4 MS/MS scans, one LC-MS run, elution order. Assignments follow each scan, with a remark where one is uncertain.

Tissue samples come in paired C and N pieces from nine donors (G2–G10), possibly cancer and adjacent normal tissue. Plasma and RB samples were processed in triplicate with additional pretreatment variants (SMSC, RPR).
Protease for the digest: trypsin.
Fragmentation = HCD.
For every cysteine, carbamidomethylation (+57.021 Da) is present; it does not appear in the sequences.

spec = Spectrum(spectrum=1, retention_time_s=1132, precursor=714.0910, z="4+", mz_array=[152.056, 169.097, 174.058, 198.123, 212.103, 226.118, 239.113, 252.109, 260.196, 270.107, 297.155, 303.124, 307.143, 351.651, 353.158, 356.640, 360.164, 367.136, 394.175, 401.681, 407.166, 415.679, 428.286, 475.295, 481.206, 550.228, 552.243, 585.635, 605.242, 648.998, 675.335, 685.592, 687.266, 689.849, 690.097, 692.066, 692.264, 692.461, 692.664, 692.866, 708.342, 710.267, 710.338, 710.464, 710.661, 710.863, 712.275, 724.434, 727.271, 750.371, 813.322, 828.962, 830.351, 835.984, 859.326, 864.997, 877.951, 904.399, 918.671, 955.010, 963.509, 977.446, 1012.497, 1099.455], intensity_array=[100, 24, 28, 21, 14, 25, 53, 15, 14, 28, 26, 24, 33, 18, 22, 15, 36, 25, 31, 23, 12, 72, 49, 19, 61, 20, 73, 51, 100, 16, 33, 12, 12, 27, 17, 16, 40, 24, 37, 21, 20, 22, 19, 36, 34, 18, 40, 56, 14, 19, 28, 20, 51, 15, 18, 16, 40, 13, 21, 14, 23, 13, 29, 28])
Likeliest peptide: THNHDPQPGDPNSRPSS(ph)PKPAQPALK
Reliability: 50%
Other candidates: THNHDPQPGDPNS(ph)RPSSPKPAQPALK - 20%; THNHDPQPGDPNSRPS(ph)SPKPAQPALK - 15%
The fragments leave the site open.
Labelled peaks (top candidate): {"b5": 605.242, "b7++": 415.679, "internal PGDPN": 481.206, "y7": 724.434, "b2": 239.113, "b7": 830.351, "y16+++": 585.635, "y4": 428.286, "y16++": 877.951, "y19+++": 675.335, "y19++": 1012.497, "b7-NH3": 813.322, "internal PGD": 270.107, "b10": 1099.455, "internal PAQ": 297.155, "internal PQ": 226.118, "internal NHD": 367.136, "internal PA": 169.097, "b5++": 303.124, "y19-H3PO4++": 963.509, "b3": 353.158, "internal PQ-CO": 198.123, "y16-H3PO4++": 828.962, "b10++": 550.228, "y9++": 475.295, "y21+++": 750.371, "b6++": 351.651, "internal HN": 252.109, "y2": 260.196, "internal PN": 212.103, "b7-NH3++": 407.166}

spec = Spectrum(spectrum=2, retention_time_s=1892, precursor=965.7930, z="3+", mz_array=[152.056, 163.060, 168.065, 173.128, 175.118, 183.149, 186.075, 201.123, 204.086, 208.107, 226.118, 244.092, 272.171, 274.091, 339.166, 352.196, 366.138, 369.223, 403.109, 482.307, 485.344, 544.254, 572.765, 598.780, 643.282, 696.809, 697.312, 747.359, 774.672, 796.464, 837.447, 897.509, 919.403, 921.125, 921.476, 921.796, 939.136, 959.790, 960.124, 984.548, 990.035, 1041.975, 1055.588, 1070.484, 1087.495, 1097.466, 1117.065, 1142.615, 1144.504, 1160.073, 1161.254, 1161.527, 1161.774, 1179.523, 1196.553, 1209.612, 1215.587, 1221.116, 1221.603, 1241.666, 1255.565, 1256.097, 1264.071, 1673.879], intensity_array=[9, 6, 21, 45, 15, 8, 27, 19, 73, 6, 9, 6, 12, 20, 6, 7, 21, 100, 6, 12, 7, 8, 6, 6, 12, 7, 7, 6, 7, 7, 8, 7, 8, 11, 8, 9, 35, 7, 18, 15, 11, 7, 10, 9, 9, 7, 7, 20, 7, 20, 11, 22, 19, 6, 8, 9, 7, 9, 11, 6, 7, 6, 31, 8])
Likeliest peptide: TVSS(ph)PPTS(ph)PRPGSAATVSASTSNIIPPR
Reliability: 60%
Other candidates: TVS(ph)SPPTS(ph)PRPGSAATVSASTSNIIPPR - 10%; TVS(ph)S(ph)PPTSPRPGSAATVSASTSNIIPPR - 5%; TVSS(ph)PPT(ph)SPRPGSAATVSASTSNIIPPR - 5%
The fragments leave the site open.
Labelled peaks (top candidate): {"y3": 369.223, "a2": 173.128, "b25++": 1264.071, "y11": 1142.615, "b2": 201.123, "p-H2O+++ M+1": 960.124, "y9": 984.548, "y1": 175.118, "y2": 272.171, "y4": 482.307, "y20++": 990.035, "y10": 1055.588, "y24++": 1221.116, "y7": 796.464, "b25-NH3++": 1255.565, "y3-NH3": 352.196, "p-H2O+++": 959.790, "y8": 897.509}

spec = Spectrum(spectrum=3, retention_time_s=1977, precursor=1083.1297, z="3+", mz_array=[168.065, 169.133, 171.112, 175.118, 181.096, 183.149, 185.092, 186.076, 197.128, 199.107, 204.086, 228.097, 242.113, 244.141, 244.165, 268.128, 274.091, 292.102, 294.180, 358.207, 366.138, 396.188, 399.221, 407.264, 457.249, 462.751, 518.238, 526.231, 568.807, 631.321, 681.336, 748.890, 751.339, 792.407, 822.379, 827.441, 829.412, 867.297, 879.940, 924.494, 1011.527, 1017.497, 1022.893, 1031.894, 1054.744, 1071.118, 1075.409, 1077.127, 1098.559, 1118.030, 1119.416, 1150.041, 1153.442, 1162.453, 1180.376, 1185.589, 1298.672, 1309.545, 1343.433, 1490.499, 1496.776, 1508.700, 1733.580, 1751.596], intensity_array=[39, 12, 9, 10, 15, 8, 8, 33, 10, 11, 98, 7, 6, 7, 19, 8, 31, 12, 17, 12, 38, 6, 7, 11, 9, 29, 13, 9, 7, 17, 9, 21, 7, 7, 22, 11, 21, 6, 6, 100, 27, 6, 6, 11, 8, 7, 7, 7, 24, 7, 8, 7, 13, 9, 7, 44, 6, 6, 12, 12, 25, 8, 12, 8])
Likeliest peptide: RSSM(ox)S(ph)SCGSSGYFSSSPTLSSSPPVLCNPK
Reliability: 20%
Other candidates: RSS(ph)M(ox)SSCGSSGYFSSSPTLSSSPPVLCNPK - 20%; RSSM(ox)SS(ph)CGSSGYFSSSPTLSSSPPVLCNPK - 20%; RSSM(ox)SSCGS(ph)SGYFSSSPTLSSSPPVLCNPK - 15%
The fragments leave the site open.
Labelled peaks (top candidate): {"y8": 924.494, "y11": 1185.589, "y8++": 462.751, "y9": 1011.527, "y14": 1496.776, "y10": 1098.559, "y14++": 748.890, "y2": 244.165, "internal PPV": 294.180, "y5": 631.321, "internal PT-H2O": 181.096, "y4": 518.238, "b22-H2O++": 1153.442, "b12": 1343.433, "internal PV-CO": 169.133, "b16-H2O": 1733.580, "y3": 358.207, "b13": 1490.499, "y7": 827.441, "internal PT": 199.107, "b19++": 1031.894, "internal PPVL": 407.264, "internal PV": 197.128, "internal PT-CO": 171.112, "internal PPVLCN": 681.336, "b16": 1751.596, "internal SP": 185.092, "y15++": 792.407, "b20++": 1075.409, "y22++": 1150.041, "b11": 1180.376, "b2": 244.141, "p-H2O+++": 1077.127, "internal SPTL": 399.221, "b19-H2O++": 1022.893, "y12": 1298.672, "b16-H2O++": 867.297}

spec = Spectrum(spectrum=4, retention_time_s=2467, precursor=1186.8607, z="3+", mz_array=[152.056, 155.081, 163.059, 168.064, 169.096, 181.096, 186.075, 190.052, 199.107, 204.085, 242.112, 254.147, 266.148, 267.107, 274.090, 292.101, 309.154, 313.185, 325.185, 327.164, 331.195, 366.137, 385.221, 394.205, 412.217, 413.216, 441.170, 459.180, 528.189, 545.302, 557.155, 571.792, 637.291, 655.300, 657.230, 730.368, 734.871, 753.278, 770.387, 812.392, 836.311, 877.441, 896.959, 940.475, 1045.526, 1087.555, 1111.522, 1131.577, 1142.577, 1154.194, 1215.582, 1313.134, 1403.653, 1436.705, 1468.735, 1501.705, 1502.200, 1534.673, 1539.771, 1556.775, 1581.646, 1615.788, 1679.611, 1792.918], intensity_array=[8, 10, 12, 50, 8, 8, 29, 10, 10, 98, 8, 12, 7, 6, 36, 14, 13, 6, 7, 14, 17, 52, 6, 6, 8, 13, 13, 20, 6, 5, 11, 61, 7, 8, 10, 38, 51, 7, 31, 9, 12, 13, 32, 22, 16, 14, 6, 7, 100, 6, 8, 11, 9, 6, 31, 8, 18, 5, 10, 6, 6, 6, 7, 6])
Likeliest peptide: S(ph)SSSQPVT(ph)PVS(ph)PVWSPGVAPTQPPAFPTSNPSK
Reliability: 35%
Other candidates: SSSS(ph)QPVT(ph)PVS(ph)PVWSPGVAPTQPPAFPTSNPSK - 20%; SS(ph)SSQPVT(ph)PVS(ph)PVWSPGVAPTQPPAFPTSNPSK - 15%; SSS(ph)SQPVT(ph)PVS(ph)PVWSPGVAPTQPPAFPTSNPSK - 15%
The fragments leave the site open.
Labelled peaks (top candidate): {"y11": 1142.577, "y11++": 571.792, "y14++": 734.871, "y7": 730.368, "y18++": 896.959, "y14": 1468.735, "y15++": 770.387, "y19++": 940.475, "b5-H3PO4": 459.180, "y28++ M+1": 1502.200, "y3": 331.195, "y10": 1045.526, "internal PTQ": 327.164, "internal PPAF": 413.216, "internal PTQ-H2O": 309.154, "y8": 877.441, "internal PGV": 254.147, "b8-H3PO4": 836.311, "b5": 557.155, "y25++": 1313.134, "internal PG": 155.081, "internal PT": 199.107, "y15": 1539.771, "y26++": 1403.653, "b7-H3PO4": 655.300, "internal SPG": 242.112, "internal PT-H2O": 181.096, "y28++": 1501.705, "internal AP": 169.096, "internal SQPV": 412.217, "internal QPV": 325.185, "internal PPA": 266.148, "y22++": 1131.577, "b14": 1679.611, "b7": 753.278, "p-H3PO4+++": 1154.194, "y18": 1792.918, "y3-H2O": 313.185, "internal QPPA": 394.205}